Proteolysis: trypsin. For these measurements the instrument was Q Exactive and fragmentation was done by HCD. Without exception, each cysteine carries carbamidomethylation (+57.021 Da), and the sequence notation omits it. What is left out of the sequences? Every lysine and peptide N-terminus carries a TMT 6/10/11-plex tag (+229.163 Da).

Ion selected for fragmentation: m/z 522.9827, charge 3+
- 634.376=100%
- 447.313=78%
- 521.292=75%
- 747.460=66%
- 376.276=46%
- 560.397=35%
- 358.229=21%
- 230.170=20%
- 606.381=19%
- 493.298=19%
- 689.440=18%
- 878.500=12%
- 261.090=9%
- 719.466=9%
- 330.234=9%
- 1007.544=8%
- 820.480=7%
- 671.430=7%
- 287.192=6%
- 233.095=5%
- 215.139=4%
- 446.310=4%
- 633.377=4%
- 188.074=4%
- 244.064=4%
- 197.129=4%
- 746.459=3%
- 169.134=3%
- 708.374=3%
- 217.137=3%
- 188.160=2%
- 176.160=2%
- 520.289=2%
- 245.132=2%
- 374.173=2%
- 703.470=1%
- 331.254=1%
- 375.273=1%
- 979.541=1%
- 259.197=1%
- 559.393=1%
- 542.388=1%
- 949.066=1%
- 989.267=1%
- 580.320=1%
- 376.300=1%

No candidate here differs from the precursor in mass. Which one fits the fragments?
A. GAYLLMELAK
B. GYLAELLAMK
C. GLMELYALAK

Option: A; peptide: GAYLLMELAK.

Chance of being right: 0.99
What each peak is:
634.376 b4
447.313 y2
521.292 b3
747.460 b5
376.276 y1
560.397 y3
358.229 b2
230.170 whole tag
606.381 a4
493.298 a3
689.440 y4
878.500 b6
261.090 internal ME
719.466 a5
330.234 a2
1007.544 b7
820.480 y5
671.430 y4-H2O
287.192 b1
233.095 internal ME-CO
217.137 internal LM-CO
245.132 internal LM
374.173 internal LME
259.197 a1
542.388 y3-H2O